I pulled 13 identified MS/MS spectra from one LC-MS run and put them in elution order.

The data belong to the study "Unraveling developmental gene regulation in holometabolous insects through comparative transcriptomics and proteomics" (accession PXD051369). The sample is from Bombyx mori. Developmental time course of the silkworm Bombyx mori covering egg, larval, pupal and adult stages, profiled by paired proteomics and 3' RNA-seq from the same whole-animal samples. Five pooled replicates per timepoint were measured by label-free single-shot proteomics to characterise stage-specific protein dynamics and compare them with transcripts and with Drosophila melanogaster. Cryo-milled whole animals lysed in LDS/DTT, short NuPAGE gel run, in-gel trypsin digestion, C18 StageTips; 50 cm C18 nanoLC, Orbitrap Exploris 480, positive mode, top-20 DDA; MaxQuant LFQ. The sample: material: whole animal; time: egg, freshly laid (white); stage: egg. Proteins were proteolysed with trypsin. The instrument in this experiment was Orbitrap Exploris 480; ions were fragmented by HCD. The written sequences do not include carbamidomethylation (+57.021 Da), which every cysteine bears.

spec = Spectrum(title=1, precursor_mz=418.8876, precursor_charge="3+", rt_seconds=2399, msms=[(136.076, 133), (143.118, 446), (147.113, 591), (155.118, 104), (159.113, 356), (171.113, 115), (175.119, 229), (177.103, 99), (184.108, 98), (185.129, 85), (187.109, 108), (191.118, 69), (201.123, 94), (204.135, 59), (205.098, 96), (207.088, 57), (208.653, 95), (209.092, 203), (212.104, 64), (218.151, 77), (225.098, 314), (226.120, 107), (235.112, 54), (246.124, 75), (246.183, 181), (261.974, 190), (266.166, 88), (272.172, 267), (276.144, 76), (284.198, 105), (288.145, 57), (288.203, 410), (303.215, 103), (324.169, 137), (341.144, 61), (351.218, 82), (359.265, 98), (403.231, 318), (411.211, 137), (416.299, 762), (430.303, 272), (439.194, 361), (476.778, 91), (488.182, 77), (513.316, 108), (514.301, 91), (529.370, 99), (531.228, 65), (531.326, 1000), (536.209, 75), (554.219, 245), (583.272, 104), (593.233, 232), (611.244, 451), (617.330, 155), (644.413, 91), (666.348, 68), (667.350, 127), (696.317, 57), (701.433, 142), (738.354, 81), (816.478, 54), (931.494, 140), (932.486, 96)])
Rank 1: HSVDDGLDLRK, 99%
Mods: none | Calculated monoisotopic mass: 1253.6364 Da | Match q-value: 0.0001 | Source protein: TATA-binding protein interacting (TIP20) domain-containing protein (A0A8R2GDZ6) | Protein positions: 1095-1105 | Observed mass: 1253.641 Da
Peak labels:
- y4, 531.326
- y3, 416.299
- y1, 147.113
- b6, 611.244
- int. GL-CO, 143.118
- b4, 439.194
- int. SV-CO, 159.113
- b2, 225.098
- b5, 554.219
- b6-H2O, 593.233
- y6, 701.433
- y8, 931.494
- b3, 324.169
- int. GL, 171.113
- int. SV, 187.109
- y4-H2O, 513.316
- y2, 303.215
- y3^2, 208.653
- y4-NH3, 514.301
- y5, 644.413
- y4^2, 266.166
- y6^2, 351.218
- b5-H2O, 536.209
- b2-H2O, 207.088

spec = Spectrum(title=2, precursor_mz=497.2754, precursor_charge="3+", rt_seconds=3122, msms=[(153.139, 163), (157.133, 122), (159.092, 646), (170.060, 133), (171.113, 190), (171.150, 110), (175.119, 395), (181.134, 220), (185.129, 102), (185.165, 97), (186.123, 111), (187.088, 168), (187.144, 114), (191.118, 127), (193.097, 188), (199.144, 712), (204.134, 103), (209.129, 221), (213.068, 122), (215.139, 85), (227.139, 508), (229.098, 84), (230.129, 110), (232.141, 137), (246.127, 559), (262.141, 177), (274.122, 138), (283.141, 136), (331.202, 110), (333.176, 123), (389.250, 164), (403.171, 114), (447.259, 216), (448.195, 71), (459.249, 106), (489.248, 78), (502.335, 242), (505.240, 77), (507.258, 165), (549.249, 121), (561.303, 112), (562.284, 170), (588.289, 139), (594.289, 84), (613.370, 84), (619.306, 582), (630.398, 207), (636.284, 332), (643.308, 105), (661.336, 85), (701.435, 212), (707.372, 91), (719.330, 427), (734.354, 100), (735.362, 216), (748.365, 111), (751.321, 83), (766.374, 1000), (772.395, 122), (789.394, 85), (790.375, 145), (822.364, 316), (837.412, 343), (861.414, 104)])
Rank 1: KQYSPGQAQLTLR, 99%
Mods: none | Calculated monoisotopic mass: 1488.8049 Da | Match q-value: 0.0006 | Source protein: Bifunctional purine biosynthesis protein ATIC (A0A8R2HNV9) | Protein positions: 196-208 | Observed mass: 1488.804 Da
Peak labels:
- y1, 175.119
- y4, 502.335
- y6, 701.435
- y5, 630.398
- b4, 507.258
- y3, 389.250
- y3-H2O^2, 186.123
- b6, 661.336
- b7, 789.394
- y5-NH3, 613.370
- b4-H2O, 489.248

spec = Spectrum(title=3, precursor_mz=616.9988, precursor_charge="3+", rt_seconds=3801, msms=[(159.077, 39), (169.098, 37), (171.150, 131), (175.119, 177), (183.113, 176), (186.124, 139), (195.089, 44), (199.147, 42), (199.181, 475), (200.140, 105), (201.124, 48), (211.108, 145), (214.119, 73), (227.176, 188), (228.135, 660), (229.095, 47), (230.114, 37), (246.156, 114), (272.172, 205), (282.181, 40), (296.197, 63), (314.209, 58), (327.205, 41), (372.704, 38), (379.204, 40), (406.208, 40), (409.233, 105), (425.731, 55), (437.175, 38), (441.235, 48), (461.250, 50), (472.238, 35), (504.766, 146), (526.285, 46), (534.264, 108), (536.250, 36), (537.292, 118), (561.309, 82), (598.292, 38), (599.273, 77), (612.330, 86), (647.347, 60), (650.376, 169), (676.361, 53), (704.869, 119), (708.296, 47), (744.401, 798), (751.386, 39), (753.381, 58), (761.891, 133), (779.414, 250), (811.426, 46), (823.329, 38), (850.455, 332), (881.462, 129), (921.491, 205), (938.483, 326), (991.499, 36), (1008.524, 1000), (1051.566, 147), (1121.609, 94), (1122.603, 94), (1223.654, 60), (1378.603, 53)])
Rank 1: LNVNGGATALGHPLGASGSR, 90%
Mods: none | Calculated monoisotopic mass: 1847.9602 Da | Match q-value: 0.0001 | Source protein: Putative acetyl transferase (Bmat1, C6L8Q2) | Protein positions: 341-360 | Observed mass: 1847.975 Da
Peak labels:
- y8, 744.401
- b2, 228.135
- y10, 938.483
- y1, 175.119
- y11, 1051.566
- b2-NH3, 211.108
- int. NV-CO, 186.124
- y17^2, 761.891
- y9, 881.462
- y16^2, 704.869
- y6, 534.264
- a2, 200.140
- y12, 1122.603
- y13^2, 612.330
- int. NV, 214.119
- y13, 1223.654
- y7, 647.347
- y17-NH3^2, 753.381
- y15^2, 676.361
- y9^2, 441.235
- int. NGG, 229.095
- y11^2, 526.285
- y18^2, 811.426
- int. GH, 195.089
- b3, 327.205
- y4, 406.208
- int. AS, 159.077
- y8^2, 372.704
- int. GAT, 230.114
Further peaks fit a co-eluting peptide: VVAAKPVVEMDGDEMTR (3+, m/z 616.31): y4 536.250, y6 708.296, y7 823.329, y12 1378.603

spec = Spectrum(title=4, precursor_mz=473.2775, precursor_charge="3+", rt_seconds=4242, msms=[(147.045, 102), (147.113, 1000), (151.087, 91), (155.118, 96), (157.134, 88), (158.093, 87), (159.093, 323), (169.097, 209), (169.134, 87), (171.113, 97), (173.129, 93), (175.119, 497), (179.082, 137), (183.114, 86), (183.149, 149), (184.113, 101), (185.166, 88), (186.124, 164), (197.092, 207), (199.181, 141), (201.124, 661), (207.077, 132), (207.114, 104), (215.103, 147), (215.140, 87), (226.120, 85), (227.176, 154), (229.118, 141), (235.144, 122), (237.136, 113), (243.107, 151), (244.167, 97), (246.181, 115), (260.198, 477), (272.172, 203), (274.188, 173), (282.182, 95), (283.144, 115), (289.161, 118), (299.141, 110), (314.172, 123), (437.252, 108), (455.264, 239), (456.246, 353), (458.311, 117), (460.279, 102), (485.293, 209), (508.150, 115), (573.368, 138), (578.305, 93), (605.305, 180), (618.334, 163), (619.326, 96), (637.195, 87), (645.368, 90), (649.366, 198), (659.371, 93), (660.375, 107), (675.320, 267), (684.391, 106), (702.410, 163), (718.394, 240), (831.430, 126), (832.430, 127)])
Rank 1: KLAQQSLNQFLK, 90%
Mods: none | Calculated monoisotopic mass: 1416.8089 Da | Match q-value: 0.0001 | Source protein: Cysteine proteinase (A0A8R2C5E0) | Protein positions: 998-1009 | Observed mass: 1416.811 Da
Peak labels:
- y1, 147.113
- y2, 260.198
- y5, 649.366
- y11^2, 645.368

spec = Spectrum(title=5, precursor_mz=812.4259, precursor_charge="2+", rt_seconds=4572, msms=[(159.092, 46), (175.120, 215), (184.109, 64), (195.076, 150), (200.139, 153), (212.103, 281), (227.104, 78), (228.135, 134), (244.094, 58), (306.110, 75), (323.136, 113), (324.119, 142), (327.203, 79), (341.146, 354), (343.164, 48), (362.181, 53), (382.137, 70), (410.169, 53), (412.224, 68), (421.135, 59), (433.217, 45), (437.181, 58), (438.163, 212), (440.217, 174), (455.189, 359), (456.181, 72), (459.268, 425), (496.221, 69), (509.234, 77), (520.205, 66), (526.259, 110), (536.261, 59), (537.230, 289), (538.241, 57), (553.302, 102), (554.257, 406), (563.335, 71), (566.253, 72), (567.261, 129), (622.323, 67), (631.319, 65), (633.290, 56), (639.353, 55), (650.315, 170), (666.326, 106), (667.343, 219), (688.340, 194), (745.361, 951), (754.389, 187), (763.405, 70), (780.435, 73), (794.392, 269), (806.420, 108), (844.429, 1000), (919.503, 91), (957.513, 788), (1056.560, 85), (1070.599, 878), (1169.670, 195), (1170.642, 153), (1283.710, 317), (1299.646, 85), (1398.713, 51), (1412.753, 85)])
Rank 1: NPENVLIVGGGDGGVAR, 99%
Mods: none | Calculated monoisotopic mass: 1622.8376 Da | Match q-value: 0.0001 | Observed mass: 1622.837 Da
Peak labels:
- y10, 844.429
- y9, 745.361
- y12, 1070.599
- y11, 957.513
- y5, 459.268
- b5, 554.257
- b4, 455.189
- b3, 341.146
- y14, 1283.710
- b5-NH3, 537.230
- b2, 212.103
- b6, 667.343
- y1, 175.120
- b4-NH3, 438.163
- y13, 1169.670
- y8, 688.340
- int. PENV, 440.217
- b6-NH3, 650.315
- b2-NH3, 195.076
- b3-NH3, 324.119
- b3-H2O, 323.136
- int. PENVL, 553.302
- y15, 1412.753
- int. PE, 227.104
- b7, 780.435
- b7-NH3, 763.405
- y7, 631.319
- a2, 184.109
- int. EN, 244.094
- b4-H2O, 437.181
- int. ENV, 343.164
Further peaks fit a co-eluting peptide: NIVENHIQDFQIR (2+, m/z 813.42): b2 228.135, b3 327.203, y4 563.335, y6 806.420, y7 919.503, y8 1056.560, y10 1299.646, y11 1398.713

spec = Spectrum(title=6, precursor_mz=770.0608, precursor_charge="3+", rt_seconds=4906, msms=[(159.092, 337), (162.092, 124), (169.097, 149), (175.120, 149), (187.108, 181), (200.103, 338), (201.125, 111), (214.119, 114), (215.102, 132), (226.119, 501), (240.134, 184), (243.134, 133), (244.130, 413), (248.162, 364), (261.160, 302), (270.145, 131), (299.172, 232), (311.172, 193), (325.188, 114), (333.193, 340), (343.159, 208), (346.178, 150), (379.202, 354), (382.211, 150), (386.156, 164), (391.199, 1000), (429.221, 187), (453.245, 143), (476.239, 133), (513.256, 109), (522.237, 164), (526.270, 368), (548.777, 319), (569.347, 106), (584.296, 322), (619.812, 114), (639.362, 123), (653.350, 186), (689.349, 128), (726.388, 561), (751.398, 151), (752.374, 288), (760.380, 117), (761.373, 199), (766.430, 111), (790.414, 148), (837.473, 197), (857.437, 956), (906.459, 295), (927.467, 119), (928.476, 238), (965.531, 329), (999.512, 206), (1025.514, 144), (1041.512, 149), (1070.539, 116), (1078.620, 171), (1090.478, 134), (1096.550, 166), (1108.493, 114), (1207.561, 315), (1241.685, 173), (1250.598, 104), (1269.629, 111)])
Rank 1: LSSMPVGGGAPAAAAAAAPAAAAAEEK, 90%
Mods: none | Calculated monoisotopic mass: 2307.1529 Da | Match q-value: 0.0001 | Observed mass: 2307.161 Da
Peak labels:
- y9, 857.437
- y17^2, 726.388
- int. GAP, 226.119
- y10, 928.476
- y11, 999.512
- int. PVGG, 311.172
- y9^2, 429.221
- int. APA, 240.134
- b13, 1096.550
- int. PAAAA, 382.211
- y19^2, 790.414
- b12, 1025.514
- int. PAAAAA, 453.245
- y4, 476.239
- b3-H2O, 270.145
- y7, 689.349
- y8, 760.380
- y12, 1070.539
- int. VGG, 214.119
- b2, 201.125

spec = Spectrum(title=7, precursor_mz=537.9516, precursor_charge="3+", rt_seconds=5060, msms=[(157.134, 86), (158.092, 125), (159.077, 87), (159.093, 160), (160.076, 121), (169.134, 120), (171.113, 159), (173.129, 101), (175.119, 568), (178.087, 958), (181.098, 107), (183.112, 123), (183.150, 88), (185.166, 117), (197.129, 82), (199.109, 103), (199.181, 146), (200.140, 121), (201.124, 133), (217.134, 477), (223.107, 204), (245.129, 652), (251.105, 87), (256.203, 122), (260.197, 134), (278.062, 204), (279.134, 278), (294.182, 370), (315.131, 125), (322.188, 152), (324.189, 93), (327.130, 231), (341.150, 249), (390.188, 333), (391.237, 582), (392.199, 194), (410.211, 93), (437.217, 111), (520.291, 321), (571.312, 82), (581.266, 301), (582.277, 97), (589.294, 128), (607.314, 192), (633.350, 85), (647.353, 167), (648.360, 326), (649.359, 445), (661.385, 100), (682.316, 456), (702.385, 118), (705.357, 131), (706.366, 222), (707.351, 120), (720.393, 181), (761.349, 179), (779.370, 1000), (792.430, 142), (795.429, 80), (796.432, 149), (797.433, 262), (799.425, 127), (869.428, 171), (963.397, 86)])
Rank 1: DKYSILLPTYNER, 99%
Mods: none | Calculated monoisotopic mass: 1610.8304 Da | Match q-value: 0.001 | Source protein: Dolichol-phosphate mannosyltransferase subunit 1 (733008, Q1HPN8) | Protein positions: 11-23 | Observed mass: 1610.833 Da
Peak labels:
- y6, 779.370
- y1, 175.119
- y5, 682.316
- y6^2, 390.188
- y4, 581.266
- b5, 607.314
- b6, 720.393
- b5-H2O, 589.294
- y1-NH3, 158.092
- b6-H2O, 702.385

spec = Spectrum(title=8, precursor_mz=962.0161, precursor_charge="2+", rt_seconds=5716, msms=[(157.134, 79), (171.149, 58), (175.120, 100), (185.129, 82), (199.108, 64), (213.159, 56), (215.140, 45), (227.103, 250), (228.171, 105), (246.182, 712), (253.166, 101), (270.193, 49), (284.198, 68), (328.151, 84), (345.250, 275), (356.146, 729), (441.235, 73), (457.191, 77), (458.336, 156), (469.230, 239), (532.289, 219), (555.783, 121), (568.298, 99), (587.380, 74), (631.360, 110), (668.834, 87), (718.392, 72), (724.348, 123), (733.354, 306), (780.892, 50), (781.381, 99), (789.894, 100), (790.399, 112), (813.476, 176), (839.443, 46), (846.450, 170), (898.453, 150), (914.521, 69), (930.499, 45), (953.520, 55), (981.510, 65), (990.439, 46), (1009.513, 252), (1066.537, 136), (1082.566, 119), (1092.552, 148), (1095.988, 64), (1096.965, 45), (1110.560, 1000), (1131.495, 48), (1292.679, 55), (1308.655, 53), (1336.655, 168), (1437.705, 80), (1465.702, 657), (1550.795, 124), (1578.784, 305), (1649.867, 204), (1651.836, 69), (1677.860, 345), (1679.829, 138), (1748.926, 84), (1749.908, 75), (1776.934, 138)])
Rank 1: LRFDVSQYTPEEIVVK, 99%
Mods: none | Calculated monoisotopic mass: 1922.0149 Da | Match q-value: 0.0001 | Observed mass: 1922.018 Da
Peak labels:
- b9, 1110.560
- int. PEE, 356.146
- y2, 246.182
- b12, 1465.702
- b14, 1677.860
- b12^2, 733.354
- b13, 1578.784
- y3, 345.250
- b8, 1009.513
- int. PE, 227.103
- int. PEEI, 469.230
- b4, 532.289
- a14, 1649.867
- y7, 813.476
- b7, 846.450
- b11, 1336.655
- y4, 458.336
- b9-H2O, 1092.552
- b15, 1776.934
- a13, 1550.795
- b12-H2O^2, 724.348
- b9^2, 555.783
- a9, 1082.566
- b13^2+i, 790.399
- b5, 631.360
- y2-H2O, 228.171
- b2-NH3, 253.166
- b13^2, 789.894
- b13-NH3^2, 781.381
- int. PEEIV, 568.298
- b11^2, 668.834
- int. TPE, 328.151
- a15, 1748.926
- a12, 1437.705
- int. TPEE, 457.191
- y5, 587.380
- b6, 718.392
- y8, 914.521
- int. TP, 199.108
- int. IV, 213.159
- y11, 1292.679
- a11, 1308.655
- b13-H2O^2, 780.892
- b2, 270.193

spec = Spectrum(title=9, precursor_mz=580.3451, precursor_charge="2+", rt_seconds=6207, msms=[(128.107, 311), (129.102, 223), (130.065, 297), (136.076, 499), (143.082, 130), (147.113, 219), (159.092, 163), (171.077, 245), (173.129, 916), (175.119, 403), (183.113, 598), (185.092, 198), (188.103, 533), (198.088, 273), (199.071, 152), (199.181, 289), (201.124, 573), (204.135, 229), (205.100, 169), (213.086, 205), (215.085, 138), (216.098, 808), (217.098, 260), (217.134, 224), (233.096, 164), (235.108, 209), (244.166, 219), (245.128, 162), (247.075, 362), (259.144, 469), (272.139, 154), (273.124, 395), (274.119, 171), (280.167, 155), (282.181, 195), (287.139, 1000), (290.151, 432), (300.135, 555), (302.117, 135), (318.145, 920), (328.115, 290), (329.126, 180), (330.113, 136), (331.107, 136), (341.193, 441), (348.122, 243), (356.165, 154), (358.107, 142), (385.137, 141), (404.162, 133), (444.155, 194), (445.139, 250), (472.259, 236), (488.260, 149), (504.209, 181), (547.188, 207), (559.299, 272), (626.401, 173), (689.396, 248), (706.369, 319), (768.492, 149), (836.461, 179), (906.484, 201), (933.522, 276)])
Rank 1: LLPFQVLSSR, 90%
Mods: none | Calculated monoisotopic mass: 1158.6761 Da | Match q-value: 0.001 | Observed mass: 1158.676 Da
Peak labels:
- y1, 175.119
- a2, 199.181
- y8, 933.522
- y6, 689.396
- y7, 836.461
- y2-NH3, 245.128
Further peaks fit a co-eluting peptide: VTVPDDGFSLFAFHGK (3+, m/z 579.63): y1 147.113, b2 201.124, y2 204.135, y3 341.193, y4 488.260, y5 559.299, y6 706.369, y8 906.484

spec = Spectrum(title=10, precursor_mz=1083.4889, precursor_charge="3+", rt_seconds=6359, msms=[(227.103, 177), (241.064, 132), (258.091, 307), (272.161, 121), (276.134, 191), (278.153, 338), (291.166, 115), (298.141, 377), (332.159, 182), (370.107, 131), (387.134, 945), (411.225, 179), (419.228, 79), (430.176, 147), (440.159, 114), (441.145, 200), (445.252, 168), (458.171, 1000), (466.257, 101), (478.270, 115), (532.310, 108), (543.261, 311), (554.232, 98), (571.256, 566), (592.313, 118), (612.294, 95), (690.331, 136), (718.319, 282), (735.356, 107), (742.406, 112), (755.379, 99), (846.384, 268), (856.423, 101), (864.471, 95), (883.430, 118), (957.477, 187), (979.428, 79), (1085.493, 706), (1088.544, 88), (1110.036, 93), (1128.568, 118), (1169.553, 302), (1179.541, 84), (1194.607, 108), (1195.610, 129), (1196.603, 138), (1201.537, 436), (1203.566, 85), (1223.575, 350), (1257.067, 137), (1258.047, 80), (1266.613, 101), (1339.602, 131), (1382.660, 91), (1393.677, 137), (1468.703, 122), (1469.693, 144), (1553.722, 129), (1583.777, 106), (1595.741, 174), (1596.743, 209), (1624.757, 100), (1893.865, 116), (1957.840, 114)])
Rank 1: CPEALFQPSFLGM[Oxidation]EACGIHETTYNSIMK isolated at M+1, 90%
Mods: oxidation on M13 | Calculated monoisotopic mass: 3246.4494 Da | Observed mass: 3247.445 Da (M+1 peak)
Peak labels:
- b4, 458.171
- b3, 387.134
- b5, 571.256
- y21^2, 1201.537
- int. PEA, 298.141
- y10, 1223.575
- y2, 278.153
- a5, 543.261
- b2, 258.091
- y21-CH4SO^2, 1169.553
- b6, 718.319
- b7, 846.384
- int. FQ, 276.134
- y8, 957.477
- int. PSF, 332.159
- int. PEAL, 411.225
- int. PE, 227.103
- a4, 430.176
- y12, 1393.677
- y22-NH3^2, 1257.067
- a6, 690.331
- y13, 1553.722
- y5, 592.313
- y4, 478.270
- b4-H2O, 440.159
- y17, 1957.840
- y7, 856.423
- y14, 1624.757
- y6, 755.379
- y10^2, 612.294
- y17^2, 979.428

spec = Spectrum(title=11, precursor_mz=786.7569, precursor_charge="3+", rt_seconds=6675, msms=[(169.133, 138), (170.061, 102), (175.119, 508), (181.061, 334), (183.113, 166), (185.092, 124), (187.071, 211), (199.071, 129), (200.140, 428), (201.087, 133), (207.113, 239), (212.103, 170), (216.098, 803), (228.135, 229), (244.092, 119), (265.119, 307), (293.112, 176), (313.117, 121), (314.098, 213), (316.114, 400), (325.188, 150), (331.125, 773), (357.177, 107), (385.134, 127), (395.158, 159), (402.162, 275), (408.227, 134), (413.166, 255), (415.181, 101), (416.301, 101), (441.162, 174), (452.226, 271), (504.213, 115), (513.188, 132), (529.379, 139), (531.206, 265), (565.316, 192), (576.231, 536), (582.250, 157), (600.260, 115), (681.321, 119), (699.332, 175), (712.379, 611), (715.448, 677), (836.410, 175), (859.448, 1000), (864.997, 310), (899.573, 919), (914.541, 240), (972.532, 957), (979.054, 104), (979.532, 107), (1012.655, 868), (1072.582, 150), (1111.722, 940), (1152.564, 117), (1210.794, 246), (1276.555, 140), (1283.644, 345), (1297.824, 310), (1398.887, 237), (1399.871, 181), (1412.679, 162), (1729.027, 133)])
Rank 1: SQDAEVGDGTTSVVILAGEILKR, 99%
Mods: none | Calculated monoisotopic mass: 2357.2438 Da | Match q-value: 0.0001 | Source protein: T-complex protein 1 subunit eta (A0A8R2APR7) | Protein positions: 84-106 | Observed mass: 2357.249 Da
Peak labels:
- y10, 1111.722
- y8, 899.573
- y9, 1012.655
- b2, 216.098
- b3, 331.125
- y6, 715.448
- y1, 175.119
- y3-NH3^2, 200.140
- int. DAE, 316.114
- y17^2, 864.997
- y12, 1297.824
- b4, 402.162
- b5, 531.206
- y11, 1210.794
- y18^2, 914.541
- b3-NH3, 314.098
- int. DA, 187.071
- y4, 529.379
- int. AE, 201.087
- b2-NH3, 199.071
- b4-NH3, 385.134
- b3-H2O, 313.117
- int. QD, 244.092
- int. AEVG, 357.177
- y19^2, 979.054
- int. DAEV, 415.181
- y3, 416.301

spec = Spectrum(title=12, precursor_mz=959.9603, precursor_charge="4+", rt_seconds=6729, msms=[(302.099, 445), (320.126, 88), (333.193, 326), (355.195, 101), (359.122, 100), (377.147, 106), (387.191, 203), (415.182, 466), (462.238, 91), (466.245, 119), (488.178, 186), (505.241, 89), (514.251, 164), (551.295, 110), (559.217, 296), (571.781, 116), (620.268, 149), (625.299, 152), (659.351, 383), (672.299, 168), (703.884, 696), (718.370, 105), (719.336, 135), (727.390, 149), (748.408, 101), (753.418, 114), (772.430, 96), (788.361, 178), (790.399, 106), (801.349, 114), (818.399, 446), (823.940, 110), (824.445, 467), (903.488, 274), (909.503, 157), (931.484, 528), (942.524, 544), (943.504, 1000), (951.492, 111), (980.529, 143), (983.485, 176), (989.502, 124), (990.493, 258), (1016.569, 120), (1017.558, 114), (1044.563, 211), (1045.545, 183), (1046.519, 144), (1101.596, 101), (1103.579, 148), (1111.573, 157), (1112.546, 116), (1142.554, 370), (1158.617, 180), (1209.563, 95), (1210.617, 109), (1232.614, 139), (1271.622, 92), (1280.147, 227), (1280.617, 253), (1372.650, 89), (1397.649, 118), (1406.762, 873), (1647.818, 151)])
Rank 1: RPFGISCLIGGFDYDGSPHLFQTEPSGIYYEWK, 90%
Mods: only the fixed ones | Calculated monoisotopic mass: 3835.7981 Da | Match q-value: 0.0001 | Source protein: Proteasome subunit alpha type (692896, Q2F5X2) | Protein positions: 127-159 | Observed mass: 3835.812 Da
Peak labels:
- b8, 931.484
- int. TEPS, 415.182
- b7, 818.399
- y9, 1142.554
- y2, 333.193
- a8, 903.488
- b9, 1044.563
- b11, 1158.617
- y5, 788.361
- y8-H2O^2, 514.251
- y4, 625.299
- a9, 1016.569
- b8^2, 466.245
- y9^2, 571.781
- b10^2, 551.295
- int. GGFD, 377.147
- a7, 790.399
- b10, 1101.596
- y3, 462.238
- y11, 1372.650
- int. GFD, 320.126

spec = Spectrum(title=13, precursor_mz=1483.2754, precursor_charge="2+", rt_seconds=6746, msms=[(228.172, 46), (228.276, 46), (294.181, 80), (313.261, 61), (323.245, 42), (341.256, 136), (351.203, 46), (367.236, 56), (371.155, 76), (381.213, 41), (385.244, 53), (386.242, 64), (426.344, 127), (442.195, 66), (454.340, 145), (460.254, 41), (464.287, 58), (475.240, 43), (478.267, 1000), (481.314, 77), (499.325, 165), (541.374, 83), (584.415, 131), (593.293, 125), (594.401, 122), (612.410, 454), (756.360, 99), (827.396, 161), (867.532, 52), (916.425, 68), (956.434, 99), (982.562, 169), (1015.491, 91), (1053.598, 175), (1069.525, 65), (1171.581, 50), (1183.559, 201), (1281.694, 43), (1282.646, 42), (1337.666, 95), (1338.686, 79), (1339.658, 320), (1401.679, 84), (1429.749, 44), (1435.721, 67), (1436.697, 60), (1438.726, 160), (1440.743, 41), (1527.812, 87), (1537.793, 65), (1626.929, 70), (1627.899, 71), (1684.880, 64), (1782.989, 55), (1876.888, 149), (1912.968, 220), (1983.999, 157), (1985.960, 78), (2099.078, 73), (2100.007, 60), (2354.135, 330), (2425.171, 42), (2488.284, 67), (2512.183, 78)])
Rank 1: KVIISAPSADAPMFVVGVNLEAYDPSFK, 99%
Mods: none | Calculated monoisotopic mass: 2964.5307 Da | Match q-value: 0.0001 | Observed mass: 2964.536 Da
Peak labels:
- y4, 478.267
- b6, 612.410
- y22, 2354.135
- y12, 1339.658
- y17, 1912.968
- y10, 1183.559
- b11, 1053.598
- b10, 982.562
- y7, 827.396
- y13, 1438.726
- y18, 1983.999
- b4, 454.340
- b3, 341.256
- a6, 584.415
- a4, 426.344
- y5, 593.293
- b6-H2O, 594.401
- y8, 956.434
- y6, 756.360
- b15, 1527.812
- b5, 541.374
- y2, 294.181
- int. PSAD, 371.155
- b24, 2488.284
- int. PSADA, 442.195
- y9, 1069.525
- y14, 1537.793
- y15, 1684.880
- a3, 313.261
- b18, 1782.989
- int. IISA, 385.244
- b9, 867.532
- b2, 228.172
- int. PMFV, 475.240
- b13, 1281.694
- b3-H2O, 323.245
- y23, 2425.171
- y11, 1282.646
- y3, 381.213
- y4-H2O, 460.254